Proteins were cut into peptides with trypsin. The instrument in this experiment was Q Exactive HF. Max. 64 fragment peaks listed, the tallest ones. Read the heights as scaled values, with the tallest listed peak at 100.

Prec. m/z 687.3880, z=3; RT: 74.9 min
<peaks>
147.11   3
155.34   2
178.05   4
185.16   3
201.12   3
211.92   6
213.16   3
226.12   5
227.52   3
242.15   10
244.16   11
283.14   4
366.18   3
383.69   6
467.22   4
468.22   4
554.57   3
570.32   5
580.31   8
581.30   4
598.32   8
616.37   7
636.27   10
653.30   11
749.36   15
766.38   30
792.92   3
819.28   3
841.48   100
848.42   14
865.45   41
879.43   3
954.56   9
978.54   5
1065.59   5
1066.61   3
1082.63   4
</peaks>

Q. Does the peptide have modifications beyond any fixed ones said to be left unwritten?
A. No modifications to list.

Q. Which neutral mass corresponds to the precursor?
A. In daltons, 2059.142, from (m/z − 1.00728) × 3.

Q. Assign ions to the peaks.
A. 841.48 = y(8), 865.45 = b(9), 766.38 = b(8), 749.36 = b(8)-NH3, 848.42 = b(9)-NH3, 244.16 = y(2), 653.30 = b(7), 636.27 = b(7)-NH3, 242.15 = int(LQ), 954.56 = y(9), 598.32 = int(PQGTTL), 616.37 = y(6), 978.54 = b(10), 226.12 = int(PQ), 1065.59 = y(10)-NH3, 468.22 = int(PANNA), 1082.63 = y(10), 283.14 = b(3), 185.16 = int(IV-CO), 213.16 = int(IV), 147.11 = y(1)

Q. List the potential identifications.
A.
* NPANNAAIVLQLPQGTTLPK 0.99